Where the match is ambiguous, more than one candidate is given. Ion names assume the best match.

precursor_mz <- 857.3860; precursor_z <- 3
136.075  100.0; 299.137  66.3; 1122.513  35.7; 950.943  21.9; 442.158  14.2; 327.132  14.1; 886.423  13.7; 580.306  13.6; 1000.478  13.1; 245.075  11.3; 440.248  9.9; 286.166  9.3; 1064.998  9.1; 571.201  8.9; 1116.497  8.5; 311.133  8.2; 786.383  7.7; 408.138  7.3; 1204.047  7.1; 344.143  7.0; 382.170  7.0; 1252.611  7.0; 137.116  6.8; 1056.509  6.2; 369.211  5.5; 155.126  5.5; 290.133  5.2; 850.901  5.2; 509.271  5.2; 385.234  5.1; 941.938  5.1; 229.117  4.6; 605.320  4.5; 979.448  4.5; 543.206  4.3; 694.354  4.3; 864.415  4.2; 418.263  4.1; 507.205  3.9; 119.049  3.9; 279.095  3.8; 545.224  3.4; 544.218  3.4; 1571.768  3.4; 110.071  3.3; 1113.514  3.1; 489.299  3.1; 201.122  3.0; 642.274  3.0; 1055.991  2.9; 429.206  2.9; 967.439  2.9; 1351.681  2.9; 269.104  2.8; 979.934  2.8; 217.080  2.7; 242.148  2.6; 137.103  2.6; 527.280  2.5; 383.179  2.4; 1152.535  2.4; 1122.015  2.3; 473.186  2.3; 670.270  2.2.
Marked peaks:
y10 1252.611
y11 +V 1351.681
y13 +GY 1571.768
y13^2+ 786.383
y14^2+ +E 850.901
y15^2+ +A 886.423
y16^2+ +E 950.943
y17^2+ +V 1000.478
y18^2+ +E 1064.998
y19^2+ +D 1122.513
y20^2+ +Y 1204.047
b2 +YY 327.132
b3 +D 442.158
b4 +E 571.201
b5 +V 670.270
y16-18^2+ 941.938
y18-18^2+ 1055.991
y19-18^2+ 1113.514
a2 299.137
internal-EVEA 429.206
imm(H) 110.071
imm(Y) 136.075
Candidate peptides: {"YYDEVEAEGYVKHDC(+57.02)VGYVM(+15.99)K": "90%"}
Mods: carbamidomethylation on C15 and oxidation on M20
Theoretical neutral mass: 2569.1141 Da
Bond coverage: 10 of 20
Neutral mass: 2569.136 Da

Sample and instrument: This sample is of Homo sapiens origin. Sample details: extract: whole proteome; method: triplex SILAC (light/medium/heavy), basic reversed-phase fractionation, Q Exactive; silac mix: light lenalidomide 1 uM, medium lenalidomide 10 uM, heavy DMSO; fraction: 22. Protein cleavage by trypsin. Ions fragmented via HCD.